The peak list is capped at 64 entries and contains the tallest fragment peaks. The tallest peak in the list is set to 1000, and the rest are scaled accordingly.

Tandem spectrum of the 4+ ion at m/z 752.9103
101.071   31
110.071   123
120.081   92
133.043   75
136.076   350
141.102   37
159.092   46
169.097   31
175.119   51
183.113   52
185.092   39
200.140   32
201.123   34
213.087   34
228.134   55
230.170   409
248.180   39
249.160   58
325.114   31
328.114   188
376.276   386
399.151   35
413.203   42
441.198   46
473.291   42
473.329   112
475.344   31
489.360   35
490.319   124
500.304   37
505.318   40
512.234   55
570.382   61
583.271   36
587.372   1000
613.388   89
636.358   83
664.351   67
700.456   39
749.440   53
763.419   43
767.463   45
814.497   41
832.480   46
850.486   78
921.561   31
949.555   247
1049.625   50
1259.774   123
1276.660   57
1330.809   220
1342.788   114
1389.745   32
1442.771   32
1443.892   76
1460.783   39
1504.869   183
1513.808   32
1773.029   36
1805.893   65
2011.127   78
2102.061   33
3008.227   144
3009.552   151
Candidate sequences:
#1 YDK(+229.16)LTVPDDIAANC(+57.02)IYLNIPNK(+229.16) 0.99
Modified residues: a TMT 6/10/11-plex tag on K3, carbamidomethylation on C14 and a TMT 6/10/11-plex tag on K22
Cleavages seen: 13 of 21
From protein: N(G),N(G)-dimethylarginine dimethylaminohydrolase 1 (DDAH1, O94760)
Position in protein: 209-230
Measured neutral mass: 3007.612 Da
Peak labels:
133.043	imm C(cam)
136.076	imm Y
183.113	internal-TV-H2O
185.092	internal-PD-CO
200.140	internal-LN-CO
201.123	internal-TV
213.087	internal-PD
228.134	internal-LN
230.170	intact tag
328.114	internal-PDD
376.276	y1
413.203	internal-TVPD
441.198	internal-PDDI
473.291	y2-NH3
490.319	y2
512.234	internal-PDDIA
583.271	internal-PDDIAA
587.372	y3
636.358	b3
700.456	y4
749.440	b4
814.497	y5
832.480	b5-H2O
850.486	b5
921.561	a6
949.555	b6
1276.660	b9
1389.745	b10
1442.771	b11-H2O
1460.783	b11
1513.808	b12-H2O
1805.893	b14

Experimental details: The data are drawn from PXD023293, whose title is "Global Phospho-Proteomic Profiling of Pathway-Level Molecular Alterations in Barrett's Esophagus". Biological source: Homo sapiens. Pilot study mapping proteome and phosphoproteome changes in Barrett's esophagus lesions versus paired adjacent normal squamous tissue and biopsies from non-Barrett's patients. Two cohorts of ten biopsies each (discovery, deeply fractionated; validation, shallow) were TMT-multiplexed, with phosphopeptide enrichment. Sample conditions: material: esophageal biopsy; multiplexed: Barrett's esophagus, paired adjacent normal and non-Barrett's control biopsies. The proteins had been digested by trypsin. Instrument used: Q Exactive HF-X. Charge deconvolution was applied to those fragments whose charge was readable.